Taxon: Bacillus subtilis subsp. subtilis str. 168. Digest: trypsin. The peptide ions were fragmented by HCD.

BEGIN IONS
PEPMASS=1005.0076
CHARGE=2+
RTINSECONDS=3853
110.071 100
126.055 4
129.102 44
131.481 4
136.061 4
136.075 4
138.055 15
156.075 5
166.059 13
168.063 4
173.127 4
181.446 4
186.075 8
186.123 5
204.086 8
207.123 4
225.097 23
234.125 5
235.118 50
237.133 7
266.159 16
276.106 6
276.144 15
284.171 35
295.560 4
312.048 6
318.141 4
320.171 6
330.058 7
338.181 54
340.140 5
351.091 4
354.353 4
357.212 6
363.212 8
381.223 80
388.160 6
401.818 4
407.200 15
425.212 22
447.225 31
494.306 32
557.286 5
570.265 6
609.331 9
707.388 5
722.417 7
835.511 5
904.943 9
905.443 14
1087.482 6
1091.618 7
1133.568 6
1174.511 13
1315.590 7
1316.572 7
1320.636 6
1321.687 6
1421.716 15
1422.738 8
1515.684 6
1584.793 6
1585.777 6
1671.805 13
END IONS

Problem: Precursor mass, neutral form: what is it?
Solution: That works out to 2008.001 Da: (m/z − 1.00728) × 2.

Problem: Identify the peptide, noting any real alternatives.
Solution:
* TVHSYTNDQQILDLPHK, 0.99

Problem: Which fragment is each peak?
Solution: imm. H at 110.07 | y1-H2O at 129.10 | imm. Y at 136.08 | a2 at 173.13 | PH-CO internal at 207.12 | HS internal at 225.10 | PH internal at 235.12 | VH internal at 237.13 | y2-H2O at 266.16 | y2 at 284.17 | b3-H2O at 320.17 | b3 at 338.18 | y3-H2O at 363.21 | y3 at 381.22 | HSY internal at 388.16 | b4-H2O at 407.20 | b4 at 425.21 | y4 at 494.31 | b5-H2O at 570.27 | y5 at 609.33 | y6 at 722.42 | y15++ at 904.94 | y15++ isotope at 905.44 | y9 at 1091.62 | b10 at 1174.51 | y12 at 1421.72 | b13 at 1515.68 | y13 at 1584.79 | y14 at 1671.81

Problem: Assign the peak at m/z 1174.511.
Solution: It is b10 at m/z 1174.511: the first 10 residues (TVHSYTNDQQ), charge 1+.